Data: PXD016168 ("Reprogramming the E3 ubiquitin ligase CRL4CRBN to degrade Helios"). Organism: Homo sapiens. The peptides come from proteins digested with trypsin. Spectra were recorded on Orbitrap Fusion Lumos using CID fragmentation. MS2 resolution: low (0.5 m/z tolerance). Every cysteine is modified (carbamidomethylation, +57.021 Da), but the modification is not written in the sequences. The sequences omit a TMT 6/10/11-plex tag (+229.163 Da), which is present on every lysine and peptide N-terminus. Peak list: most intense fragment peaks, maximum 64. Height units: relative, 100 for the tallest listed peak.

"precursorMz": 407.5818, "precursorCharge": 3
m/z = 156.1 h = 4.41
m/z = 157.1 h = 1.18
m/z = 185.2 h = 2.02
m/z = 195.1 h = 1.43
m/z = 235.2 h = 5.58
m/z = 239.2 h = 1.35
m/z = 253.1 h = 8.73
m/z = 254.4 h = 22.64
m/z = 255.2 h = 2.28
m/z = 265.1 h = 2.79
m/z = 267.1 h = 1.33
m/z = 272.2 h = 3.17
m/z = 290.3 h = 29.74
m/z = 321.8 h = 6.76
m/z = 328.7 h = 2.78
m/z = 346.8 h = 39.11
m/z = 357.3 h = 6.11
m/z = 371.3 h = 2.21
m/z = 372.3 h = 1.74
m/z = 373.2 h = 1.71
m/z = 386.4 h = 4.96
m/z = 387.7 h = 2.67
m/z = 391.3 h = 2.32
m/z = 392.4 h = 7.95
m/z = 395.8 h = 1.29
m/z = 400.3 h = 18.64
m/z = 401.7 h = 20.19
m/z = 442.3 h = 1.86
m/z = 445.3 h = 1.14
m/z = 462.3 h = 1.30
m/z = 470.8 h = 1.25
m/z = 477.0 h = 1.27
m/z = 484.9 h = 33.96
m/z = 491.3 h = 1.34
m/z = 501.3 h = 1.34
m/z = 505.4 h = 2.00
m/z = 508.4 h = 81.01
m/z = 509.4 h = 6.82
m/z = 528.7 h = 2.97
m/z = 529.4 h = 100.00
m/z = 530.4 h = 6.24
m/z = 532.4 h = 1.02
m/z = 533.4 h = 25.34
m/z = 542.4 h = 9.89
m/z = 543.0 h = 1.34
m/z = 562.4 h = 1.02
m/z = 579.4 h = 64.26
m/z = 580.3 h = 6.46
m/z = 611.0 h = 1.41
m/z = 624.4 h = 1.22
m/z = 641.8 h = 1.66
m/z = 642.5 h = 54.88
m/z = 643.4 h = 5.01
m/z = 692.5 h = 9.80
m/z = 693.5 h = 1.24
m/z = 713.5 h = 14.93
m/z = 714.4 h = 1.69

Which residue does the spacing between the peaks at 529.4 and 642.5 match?
Peak-to-peak difference 113.1; matches leucine or isoleucine (L/I), residue mass 113.1.

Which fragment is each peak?
  156.1 y1
  253.1 y2
  508.4 y4
  579.4 y5
  290.3 y5^2
  692.5 y6
  346.8 y6^2
  400.3 b2
  529.4 b3
  642.5 b4
  321.8 b4^2
  713.5 b5
  357.3 b5^2
  484.9 b7^2
  533.4 b8^2
  235.2 y2-H2O
  391.3 y3-H2O
  392.4 y3-NH3
  401.7 precursor-H2O^3
  509.4 y4+i
  530.4 b3+i
  580.3 y5+i
  643.4 b4+i
  693.5 y6+i
  714.4 b5+i

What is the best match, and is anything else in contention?
GIELAVRPH, high

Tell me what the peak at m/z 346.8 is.
Assignment for m/z 346.8: y6^2, i.e. the last 6 residues (LAVRPH), charge 2+.

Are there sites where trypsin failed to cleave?
No, none.